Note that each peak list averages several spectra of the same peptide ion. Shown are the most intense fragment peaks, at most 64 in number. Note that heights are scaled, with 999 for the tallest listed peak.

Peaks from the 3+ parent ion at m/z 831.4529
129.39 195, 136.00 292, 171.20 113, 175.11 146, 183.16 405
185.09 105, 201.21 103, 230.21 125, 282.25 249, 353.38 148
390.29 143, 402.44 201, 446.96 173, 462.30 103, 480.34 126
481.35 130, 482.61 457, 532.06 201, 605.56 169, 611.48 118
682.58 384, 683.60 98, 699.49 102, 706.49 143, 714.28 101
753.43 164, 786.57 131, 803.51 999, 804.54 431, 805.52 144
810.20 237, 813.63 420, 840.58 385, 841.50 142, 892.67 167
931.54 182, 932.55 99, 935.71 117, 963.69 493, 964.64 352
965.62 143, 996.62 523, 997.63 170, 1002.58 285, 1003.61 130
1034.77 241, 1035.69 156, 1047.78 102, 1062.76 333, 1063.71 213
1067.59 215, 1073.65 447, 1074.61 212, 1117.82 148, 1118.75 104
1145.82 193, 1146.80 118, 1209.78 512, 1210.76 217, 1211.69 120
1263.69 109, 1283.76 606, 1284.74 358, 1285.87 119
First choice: RGIGQVAPLAVM(+15.99)PIAAQPPESFAR 99%
PTMs: oxidation on M12
Elemental formula: C111H182N32O31S
Intensity explained: 60%
Stretches of unproven order: R1-V6, P13-I14, P19-E20, S21-A23
Annotated peaks: 175.11 is y1; 390.29 is b8^2+; 402.44 is y7^2+; 446.96 is b9^2+; 462.30 is y4-H2O; 480.34 is y4; 482.61 is b10^2+; 532.06 is b11^2+; 605.56 is b12^2+; 611.48 is b6; 682.58 is b7; 683.60 is b7 iso1; 706.49 is y6; 803.51 is y7; 804.54 is y7 iso1; 892.67 is b9; 931.54 is y8; 932.55 is y8 iso1; 935.71 is a10; 963.69 is b10; 964.64 is b10 iso1; 1002.58 is y9; 1003.61 is y9 iso1; 1034.77 is a11; 1062.76 is b11; 1063.71 is b11 iso1; 1073.65 is y10; 1074.61 is y10 iso1; 1209.78 is b12; 1210.76 is b12 iso1; 1283.76 is y12; 1284.74 is y12 iso1

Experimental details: Sample: Zea mays. Peptide fragmentation: HCD. Fragments were measured at unit resolution, so match them within 0.5 m/z.